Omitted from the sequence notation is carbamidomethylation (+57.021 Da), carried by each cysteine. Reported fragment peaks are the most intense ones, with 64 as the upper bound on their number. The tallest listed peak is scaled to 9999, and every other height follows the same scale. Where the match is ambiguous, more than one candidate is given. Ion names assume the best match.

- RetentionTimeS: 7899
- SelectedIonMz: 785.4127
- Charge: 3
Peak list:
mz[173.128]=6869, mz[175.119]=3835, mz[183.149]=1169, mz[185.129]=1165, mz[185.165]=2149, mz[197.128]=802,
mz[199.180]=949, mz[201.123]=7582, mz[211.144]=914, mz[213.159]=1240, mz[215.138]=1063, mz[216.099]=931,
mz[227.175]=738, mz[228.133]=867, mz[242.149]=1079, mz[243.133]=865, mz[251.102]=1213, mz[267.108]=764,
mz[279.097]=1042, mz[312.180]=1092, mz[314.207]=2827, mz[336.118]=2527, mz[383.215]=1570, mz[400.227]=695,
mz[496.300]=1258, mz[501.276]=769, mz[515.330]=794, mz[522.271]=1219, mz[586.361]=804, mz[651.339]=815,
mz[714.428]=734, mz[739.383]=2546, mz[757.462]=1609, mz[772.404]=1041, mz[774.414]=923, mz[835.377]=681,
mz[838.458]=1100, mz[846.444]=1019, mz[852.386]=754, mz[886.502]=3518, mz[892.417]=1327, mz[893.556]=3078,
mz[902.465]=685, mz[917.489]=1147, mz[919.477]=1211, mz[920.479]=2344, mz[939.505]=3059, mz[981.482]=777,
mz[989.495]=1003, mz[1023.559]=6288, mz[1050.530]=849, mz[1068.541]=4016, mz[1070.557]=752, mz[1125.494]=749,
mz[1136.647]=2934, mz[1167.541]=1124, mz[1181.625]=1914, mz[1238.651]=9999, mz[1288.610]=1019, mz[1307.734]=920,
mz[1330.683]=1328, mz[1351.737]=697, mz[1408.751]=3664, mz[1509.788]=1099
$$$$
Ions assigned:
1238.651	y11+
201.123	b2+
173.128	a2+
1068.541	y9+
175.119	y1+
1408.751	y13+
939.505	y8+
314.207	b3+
739.383	y6+
185.165	int VI-CO
1181.625	y10+
383.215	y3+
496.300	y4+
213.159	int VI
185.129	int LA
838.458	y7+
1509.788	y14+
312.180	y2+
215.138	int LE-CO
216.099	int NT
228.133	int GIG
243.133	int LE
1050.530	y9-H2O+
1351.737	y12+
Candidates, best first:
1. TVIVTGCNTGIGLETVNELAHR [99%]
Modifications: only the fixed ones | Precursor mass error: +4.4 ppm | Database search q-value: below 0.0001 | Neutral mass: 2353.216 Da | Order taken from the database: T1-V2, V4-N8, N17-E18

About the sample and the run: The sample was taken from Schistosoma mansoni. The sample: material: male head; time: adult, 45 days after mouse infection; sex: male. Proteins were subjected to digestion with trypsin.